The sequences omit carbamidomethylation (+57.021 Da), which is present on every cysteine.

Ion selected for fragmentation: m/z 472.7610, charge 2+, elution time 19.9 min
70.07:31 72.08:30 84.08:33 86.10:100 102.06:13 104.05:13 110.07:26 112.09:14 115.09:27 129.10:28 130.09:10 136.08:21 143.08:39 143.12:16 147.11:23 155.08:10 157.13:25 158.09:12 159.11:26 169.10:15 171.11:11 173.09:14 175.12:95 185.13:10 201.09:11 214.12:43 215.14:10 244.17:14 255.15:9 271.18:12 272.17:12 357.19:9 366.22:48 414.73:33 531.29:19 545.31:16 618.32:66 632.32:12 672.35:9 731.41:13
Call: AAAISGAVER
Confidence in the match: 0.99
Runners-up: -
PTMs: none | Molecular formula: C39H69N13O14 | Monoisotopic mass: 943.5087 Da | Bond coverage: 5 of 9 | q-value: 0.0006 | Protein's organism: Frankia alni | Neutral mass: 943.507 Da
Marked peaks: 72.08 [immonium V]; 86.10 [immonium L/I]; 102.06 [immonium E]; 112.09 [immonium R-NH3]; 115.09 [a2]; 143.08 [b2]; 143.12 [int AV-CO]; 157.13 [int AI-CO]; 158.09 [y1-NH3]; 171.11 [int AV]; 175.12 [y1]; 185.13 [int AI]; 214.12 [b3]; 531.29 [y5]; 618.32 [y6]; 731.41 [y7]

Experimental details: The sample was obtained from Frankia alni ACN14a. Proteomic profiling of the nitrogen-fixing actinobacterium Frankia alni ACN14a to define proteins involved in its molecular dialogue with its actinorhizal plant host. The protease used was trypsin. The instrument in this experiment was Q Exactive.